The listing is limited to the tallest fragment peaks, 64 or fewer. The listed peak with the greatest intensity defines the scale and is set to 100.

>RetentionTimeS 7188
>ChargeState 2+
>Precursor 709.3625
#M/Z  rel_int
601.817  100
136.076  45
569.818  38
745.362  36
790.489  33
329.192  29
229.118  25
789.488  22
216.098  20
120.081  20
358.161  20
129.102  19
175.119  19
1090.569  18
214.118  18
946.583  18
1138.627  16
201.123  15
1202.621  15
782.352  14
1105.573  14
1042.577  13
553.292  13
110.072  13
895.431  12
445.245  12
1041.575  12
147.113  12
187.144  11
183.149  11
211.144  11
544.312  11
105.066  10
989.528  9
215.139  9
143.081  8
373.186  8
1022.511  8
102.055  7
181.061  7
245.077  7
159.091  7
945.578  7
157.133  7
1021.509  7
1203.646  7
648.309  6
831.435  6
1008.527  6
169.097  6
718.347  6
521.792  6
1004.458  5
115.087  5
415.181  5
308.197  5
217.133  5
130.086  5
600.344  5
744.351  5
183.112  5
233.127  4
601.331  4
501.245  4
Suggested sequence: SQPPLLTLM[Oxidation]MDR
Reliability: tentative, 55%
Could also be: SQPPLLTLMM[Oxidation]DR (tentative, 45%)
From protein: Trehalase (Treh, Q9JLT2)
Location: 219-230
Precursor neutral mass: 1416.710 Da
Interpreted peaks (top candidate): [(601.817, "y10²⁺"), (569.818, "y10-CH4SO²⁺"), (216.098, "b2"), (175.119, "y1"), (1138.627, "y10-CH4SO"), (1202.621, "y10"), (782.352, "y6"), (1105.573, "y9"), (1042.577, "y9-CH4SO M+1"), (553.292, "y9²⁺"), (895.431, "y7"), (1041.575, "y9-CH4SO"), (831.435, "y7-CH4SO"), (1008.527, "y8"), (308.197, "internal PPL")]

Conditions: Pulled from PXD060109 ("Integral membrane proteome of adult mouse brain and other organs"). The sample was prepared from Mus musculus. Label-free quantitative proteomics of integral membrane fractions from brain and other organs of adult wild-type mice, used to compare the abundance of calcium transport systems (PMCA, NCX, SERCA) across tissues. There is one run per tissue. Enzymatic digestion was performed using trypsin.